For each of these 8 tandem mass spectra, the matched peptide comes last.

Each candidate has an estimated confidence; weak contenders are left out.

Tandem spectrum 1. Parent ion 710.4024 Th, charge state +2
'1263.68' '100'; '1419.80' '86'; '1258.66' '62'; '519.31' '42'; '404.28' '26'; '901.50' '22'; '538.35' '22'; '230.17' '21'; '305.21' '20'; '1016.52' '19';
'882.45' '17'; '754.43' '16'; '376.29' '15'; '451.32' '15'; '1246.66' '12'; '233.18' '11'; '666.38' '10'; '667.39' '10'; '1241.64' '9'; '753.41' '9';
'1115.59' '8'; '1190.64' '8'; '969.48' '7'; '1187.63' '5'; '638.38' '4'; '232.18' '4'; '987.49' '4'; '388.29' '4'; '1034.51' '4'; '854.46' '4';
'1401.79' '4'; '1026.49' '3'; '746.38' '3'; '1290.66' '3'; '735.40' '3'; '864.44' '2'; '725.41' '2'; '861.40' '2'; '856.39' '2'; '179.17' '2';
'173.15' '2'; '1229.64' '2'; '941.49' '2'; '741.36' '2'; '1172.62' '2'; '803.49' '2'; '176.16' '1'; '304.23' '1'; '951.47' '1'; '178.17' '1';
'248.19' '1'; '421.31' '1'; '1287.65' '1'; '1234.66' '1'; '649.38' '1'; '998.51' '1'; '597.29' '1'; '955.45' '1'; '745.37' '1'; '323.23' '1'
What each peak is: 451.32 [y1], 538.35 [y2], 667.39 [y3], 754.43 [y4], 901.50 [y5], 1016.52 [y6], 404.28 [b1], 519.31 [b2], 666.38 [b3], 753.41 [b4], 882.45 [b5], 969.48 [b6], 649.38 [y3-H2O], 998.51 [y6-H2O], 735.40 [b4-H2O], 864.44 [b5-H2O], 951.47 [b6-H2O], 376.29 [a1], 638.38 [a3], 725.41 [a4], 854.46 [a5], 941.49 [a6], 1419.80 [parent], 305.21 [intact tag]
Peptide: [TMTpro]-VDFSESK[TMTpro]
Match confidence: confident, 99%
Calculated mass: 1418.7902 Da; Precursor mass error: +0.0 ppm; Bond coverage: 6 of 6; Protein: Supervillin isoform X1 (SVIL, A0A9F5IXR4)

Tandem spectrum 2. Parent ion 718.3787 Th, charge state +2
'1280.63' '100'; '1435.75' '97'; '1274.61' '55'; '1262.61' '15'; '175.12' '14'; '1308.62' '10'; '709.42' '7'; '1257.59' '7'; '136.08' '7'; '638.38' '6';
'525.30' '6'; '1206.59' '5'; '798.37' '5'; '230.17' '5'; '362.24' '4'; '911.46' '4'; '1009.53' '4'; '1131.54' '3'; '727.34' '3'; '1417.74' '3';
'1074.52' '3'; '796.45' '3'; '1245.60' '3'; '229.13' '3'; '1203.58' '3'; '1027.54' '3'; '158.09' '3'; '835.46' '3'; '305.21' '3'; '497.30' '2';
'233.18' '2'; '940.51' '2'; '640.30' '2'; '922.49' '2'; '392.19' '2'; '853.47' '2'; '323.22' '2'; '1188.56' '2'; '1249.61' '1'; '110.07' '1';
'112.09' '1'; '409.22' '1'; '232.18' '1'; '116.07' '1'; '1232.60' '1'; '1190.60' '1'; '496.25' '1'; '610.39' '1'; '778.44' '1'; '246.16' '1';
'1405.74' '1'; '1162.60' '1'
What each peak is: 175.12 [y1], 246.16 [y2], 409.22 [y3], 496.25 [y4], 640.30 [y6], 727.34 [y7], 798.37 [y8], 911.46 [y9], 1074.52 [y10], 362.24 [b1], 525.30 [b2], 638.38 [b3], 709.42 [b4], 796.45 [b5], 853.47 [b6], 940.51 [b7], 1027.54 [b8], 1190.60 [b9], 158.09 [y1-NH3], 229.13 [y2-NH3], 392.19 [y3-NH3], 778.44 [b5-H2O], 835.46 [b6-H2O], 922.49 [b7-H2O], 1009.53 [b8-H2O], 497.30 [a2], 610.39 [a3], 1162.60 [a9], 1435.75 [parent], 112.09 [Imm-R-NH3], 136.08 [Imm-Y], 305.21 [intact tag]
Peptide: [TMTpro]-GYLASGSSYAR
Match confidence: confident, 99%
Calculated mass: 1434.7428 Da; Precursor mass error: +0.0 ppm; Bond coverage: 10 of 10; Protein: Cullin-associated NEDD8-dissociated protein 1 (CAND1, A0A9F5IPX2)

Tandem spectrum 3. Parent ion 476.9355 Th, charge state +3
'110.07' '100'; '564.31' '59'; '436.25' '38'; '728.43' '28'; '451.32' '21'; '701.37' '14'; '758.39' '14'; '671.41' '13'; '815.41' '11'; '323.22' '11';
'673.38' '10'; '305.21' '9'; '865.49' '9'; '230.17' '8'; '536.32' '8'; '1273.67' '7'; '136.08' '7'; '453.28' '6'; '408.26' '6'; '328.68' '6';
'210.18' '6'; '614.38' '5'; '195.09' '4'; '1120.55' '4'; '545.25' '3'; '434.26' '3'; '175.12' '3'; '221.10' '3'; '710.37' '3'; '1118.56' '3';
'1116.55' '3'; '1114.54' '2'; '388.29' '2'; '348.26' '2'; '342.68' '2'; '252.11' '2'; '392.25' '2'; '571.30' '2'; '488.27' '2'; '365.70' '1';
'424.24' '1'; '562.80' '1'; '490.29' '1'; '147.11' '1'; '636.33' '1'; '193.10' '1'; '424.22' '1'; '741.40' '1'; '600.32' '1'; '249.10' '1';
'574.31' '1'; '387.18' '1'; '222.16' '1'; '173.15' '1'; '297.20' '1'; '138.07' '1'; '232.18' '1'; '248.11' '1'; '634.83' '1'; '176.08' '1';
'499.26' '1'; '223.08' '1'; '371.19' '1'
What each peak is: 451.32 [y1], 614.38 [y2], 671.41 [y3], 728.43 [y4], 865.49 [y5], 436.25 [b1], 564.31 [b2], 701.37 [b3], 758.39 [b4], 815.41 [b5], 342.68 [b3-NH3++], 371.19 [b4-NH3++], 408.26 [a1], 536.32 [a2], 673.38 [a3], 195.09 [int HG], 252.11 [int HGG], 110.07 [Imm-H], 136.08 [Imm-Y], 305.21 [intact tag]
Peptide: [TMTpro]-MQHGGYK[TMTpro]
Match confidence: confident, 99%
Calculated mass: 1427.7840 Da; Precursor mass error: +0.4 ppm; Bond coverage: 6 of 6; Protein: Nebulin-related-anchoring protein (NRAP, A0A9F2R2M4)

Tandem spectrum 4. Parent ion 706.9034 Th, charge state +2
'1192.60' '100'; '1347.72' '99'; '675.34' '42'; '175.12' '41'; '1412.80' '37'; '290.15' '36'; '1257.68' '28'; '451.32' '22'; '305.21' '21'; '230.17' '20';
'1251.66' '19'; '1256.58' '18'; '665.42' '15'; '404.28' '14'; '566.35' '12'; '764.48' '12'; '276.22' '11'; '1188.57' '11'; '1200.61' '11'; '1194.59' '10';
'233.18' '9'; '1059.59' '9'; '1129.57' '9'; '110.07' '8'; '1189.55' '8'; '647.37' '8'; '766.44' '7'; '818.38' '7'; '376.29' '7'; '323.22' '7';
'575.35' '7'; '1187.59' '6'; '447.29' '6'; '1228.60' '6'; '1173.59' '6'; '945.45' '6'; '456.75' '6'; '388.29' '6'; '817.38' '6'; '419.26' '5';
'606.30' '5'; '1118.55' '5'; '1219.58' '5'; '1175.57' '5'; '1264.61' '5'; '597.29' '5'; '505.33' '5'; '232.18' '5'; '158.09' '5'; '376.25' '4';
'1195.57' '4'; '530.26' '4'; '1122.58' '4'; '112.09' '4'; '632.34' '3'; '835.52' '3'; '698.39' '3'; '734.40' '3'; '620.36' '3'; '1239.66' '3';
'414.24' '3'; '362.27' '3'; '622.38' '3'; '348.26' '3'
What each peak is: 451.32 [y1], 622.38 [y3], 766.44 [y5], 419.26 [b1], 647.37 [b3], 734.40 [b4], 698.39 [parent-NH3++], 1412.80 [parent], 305.21 [intact tag]
Peptide: [TMTpro]-NLDSGGNK[TMTpro]
Match confidence: fairly confident, 90%
Calculated mass: 1411.7916 Da; Precursor mass error: +0.4 ppm; Bond coverage: 5 of 7

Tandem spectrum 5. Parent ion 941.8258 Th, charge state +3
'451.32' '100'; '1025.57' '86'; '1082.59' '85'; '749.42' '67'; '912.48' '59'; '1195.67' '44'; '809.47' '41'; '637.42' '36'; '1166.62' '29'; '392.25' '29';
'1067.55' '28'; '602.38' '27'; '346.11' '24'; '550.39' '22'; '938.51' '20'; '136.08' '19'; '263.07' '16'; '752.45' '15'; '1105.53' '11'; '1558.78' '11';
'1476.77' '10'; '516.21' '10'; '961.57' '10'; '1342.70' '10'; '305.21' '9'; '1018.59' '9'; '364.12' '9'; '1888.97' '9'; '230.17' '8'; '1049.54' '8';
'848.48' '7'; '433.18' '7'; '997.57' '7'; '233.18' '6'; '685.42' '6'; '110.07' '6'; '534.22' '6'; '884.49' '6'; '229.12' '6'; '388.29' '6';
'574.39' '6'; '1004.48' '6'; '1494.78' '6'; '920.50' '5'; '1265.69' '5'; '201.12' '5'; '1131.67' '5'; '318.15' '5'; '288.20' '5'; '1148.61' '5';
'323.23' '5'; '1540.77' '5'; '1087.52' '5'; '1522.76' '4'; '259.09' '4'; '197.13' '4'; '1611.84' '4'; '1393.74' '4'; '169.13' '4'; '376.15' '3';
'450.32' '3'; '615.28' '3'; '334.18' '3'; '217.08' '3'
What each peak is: 451.32 [y1], 550.39 [y2], 637.42 [y3], 752.45 [y4], 809.47 [y5], 938.51 [y6], 1067.55 [y7], 1166.62 [y8], 1265.69 [y9], 392.25 [b1], 602.38 [b3], 749.42 [b4], 912.48 [b5], 1025.57 [b6], 1082.59 [b7], 1195.67 [b8], 1342.70 [b9], 1558.78 [b11], 920.50 [y6-H2O], 1049.54 [y7-H2O], 1148.61 [y8-H2O], 685.42 [b4-CH4SO], 848.48 [b5-CH4SO], 961.57 [b6-CH4SO], 1018.59 [b7-CH4SO], 1131.67 [b8-CH4SO], 1393.74 [b10-CH4SO], 1494.78 [b11-CH4SO], 1540.77 [b11-H2O], 574.39 [a3], 884.49 [a5], 997.57 [a6], 201.12 [int TV], 217.08 [int DT], 229.12 [int VE], 259.09 [int EE], 263.07 [int M[Oxidation]D], 318.15 [int GLM[Oxidation]], 334.18 [int YLG], 346.11 [int M[Oxidation]DT-H2O], 364.12 [int M[Oxidation]DT], 376.15 [int LM[Oxidation]D], 433.18 [int GLM[Oxidation]D], 136.08 [Imm-Y], 305.21 [intact tag]
Peptide: [TMTpro]-SPIM[Oxidation]YLGLM[Oxidation]DTVVEEGDSVK[TMTpro]
Match confidence: confident, 99%
Calculated mass: 2822.4579 Da; Precursor mass error: -0.8 ppm; Bond coverage: 17 of 19; Protein: Titin (TTN, A0A9F5I8Y1)

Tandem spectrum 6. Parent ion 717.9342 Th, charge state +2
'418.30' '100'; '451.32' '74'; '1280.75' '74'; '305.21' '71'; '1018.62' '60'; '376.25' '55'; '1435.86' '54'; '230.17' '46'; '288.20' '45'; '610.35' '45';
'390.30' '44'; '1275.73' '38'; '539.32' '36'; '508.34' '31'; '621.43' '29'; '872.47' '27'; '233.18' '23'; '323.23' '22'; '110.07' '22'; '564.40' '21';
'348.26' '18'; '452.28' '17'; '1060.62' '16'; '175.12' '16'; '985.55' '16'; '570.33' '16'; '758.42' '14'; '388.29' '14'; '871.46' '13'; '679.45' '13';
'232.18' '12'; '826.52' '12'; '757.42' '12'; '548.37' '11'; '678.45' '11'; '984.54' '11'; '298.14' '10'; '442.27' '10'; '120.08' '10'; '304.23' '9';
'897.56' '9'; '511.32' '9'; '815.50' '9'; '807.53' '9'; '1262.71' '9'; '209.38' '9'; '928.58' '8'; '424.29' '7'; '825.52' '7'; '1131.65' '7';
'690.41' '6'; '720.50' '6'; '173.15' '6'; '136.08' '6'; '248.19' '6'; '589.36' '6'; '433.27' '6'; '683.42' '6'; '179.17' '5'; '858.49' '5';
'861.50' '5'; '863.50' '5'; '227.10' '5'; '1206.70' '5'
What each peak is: 451.32 [y1], 564.40 [y2], 678.45 [y3], 825.52 [y4], 376.25 [b1], 539.32 [b2], 610.35 [b3], 757.42 [b4], 871.46 [b5], 348.26 [a1], 511.32 [a2], 120.08 [Imm-F], 136.08 [Imm-Y], 305.21 [intact tag]
Peptide: [TMTpro]-AYAFNLK[TMTpro]
Match confidence: confident, 99%
Calculated mass: 1433.8528 Da; Precursor mass error: +0.7 ppm; Bond coverage: 6 of 6; Protein: Nitric oxide synthase 3 (LOC103065136, A0A9F5N1N2)

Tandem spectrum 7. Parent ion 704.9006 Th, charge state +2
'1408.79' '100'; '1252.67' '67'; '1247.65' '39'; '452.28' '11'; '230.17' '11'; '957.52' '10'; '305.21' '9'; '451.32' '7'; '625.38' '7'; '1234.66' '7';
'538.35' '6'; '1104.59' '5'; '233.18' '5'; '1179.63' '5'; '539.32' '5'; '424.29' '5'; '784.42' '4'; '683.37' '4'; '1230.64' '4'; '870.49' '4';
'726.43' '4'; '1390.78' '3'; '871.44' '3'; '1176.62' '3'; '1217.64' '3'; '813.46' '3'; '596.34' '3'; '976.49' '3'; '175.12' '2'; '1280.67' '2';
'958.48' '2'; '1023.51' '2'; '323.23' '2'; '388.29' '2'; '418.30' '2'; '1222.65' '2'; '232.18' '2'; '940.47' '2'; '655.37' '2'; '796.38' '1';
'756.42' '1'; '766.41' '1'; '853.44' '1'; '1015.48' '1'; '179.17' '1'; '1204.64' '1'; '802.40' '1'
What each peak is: 451.32 [y1], 538.35 [y2], 625.38 [y3], 726.43 [y4], 813.46 [y5], 870.49 [y6], 957.52 [y7], 452.28 [b1], 539.32 [b2], 596.34 [b3], 683.37 [b4], 784.42 [b5], 871.44 [b6], 958.48 [b7], 766.41 [b5-H2O], 853.44 [b6-H2O], 940.47 [b7-H2O], 424.29 [a1], 655.37 [a4], 756.42 [a5], 1408.79 [parent], 305.21 [intact tag]
Peptide: [TMTpro]-FSGSTSSK[TMTpro]
Match confidence: confident, 99%
Calculated mass: 1407.7855 Da; Precursor mass error: +0.8 ppm; Bond coverage: 7 of 7; Protein: FUN14 domain-containing protein 2 (FUNDC2, A0A9F2R1K6)

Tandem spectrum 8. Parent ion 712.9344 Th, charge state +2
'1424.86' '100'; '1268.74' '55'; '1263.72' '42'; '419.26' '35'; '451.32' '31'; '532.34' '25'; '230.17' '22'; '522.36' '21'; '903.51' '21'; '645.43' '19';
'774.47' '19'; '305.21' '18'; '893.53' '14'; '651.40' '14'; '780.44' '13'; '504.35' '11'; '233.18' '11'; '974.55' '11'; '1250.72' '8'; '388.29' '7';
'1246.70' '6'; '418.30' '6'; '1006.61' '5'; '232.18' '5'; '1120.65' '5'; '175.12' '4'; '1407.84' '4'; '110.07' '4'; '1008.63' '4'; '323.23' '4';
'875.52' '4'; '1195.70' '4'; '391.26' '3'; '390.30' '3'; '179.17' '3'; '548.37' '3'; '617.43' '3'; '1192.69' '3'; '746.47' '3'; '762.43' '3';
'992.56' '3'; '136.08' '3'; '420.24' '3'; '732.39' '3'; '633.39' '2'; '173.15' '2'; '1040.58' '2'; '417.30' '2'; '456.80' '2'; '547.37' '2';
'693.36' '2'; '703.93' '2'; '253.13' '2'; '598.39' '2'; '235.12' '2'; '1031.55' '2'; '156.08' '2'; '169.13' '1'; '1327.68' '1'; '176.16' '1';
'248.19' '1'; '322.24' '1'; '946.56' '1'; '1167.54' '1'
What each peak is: 451.32 [y1], 522.36 [y2], 651.40 [y3], 780.44 [y4], 893.53 [y5], 1006.61 [y6], 419.26 [b1], 532.34 [b2], 645.43 [b3], 774.47 [b4], 903.51 [b5], 974.55 [b6], 633.39 [y3-H2O], 762.43 [y4-H2O], 875.52 [y5-H2O], 391.26 [a1], 504.35 [a2], 617.43 [a3], 746.47 [a4], 946.56 [a6], 703.93 [parent-H2O++], 1424.86 [parent], 305.21 [intact tag]
Peptide: [TMTpro]-NILEEAK[TMTpro]
Match confidence: confident, 99%
Calculated mass: 1423.8532 Da; Precursor mass error: +0.8 ppm; Bond coverage: 6 of 6; Protein: Coatomer subunit beta' (COPB2, A0A9F3W323)

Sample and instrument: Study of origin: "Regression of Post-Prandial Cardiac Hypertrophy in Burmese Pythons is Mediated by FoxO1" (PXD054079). The sample was taken from Python bivittatus. Proteins were proteolysed with trypsin. Instrument | Q Exactive HF-X. These are deconvoluted peaks, so an ion of higher charge, the precursor included, can appear at its 1+ m/z.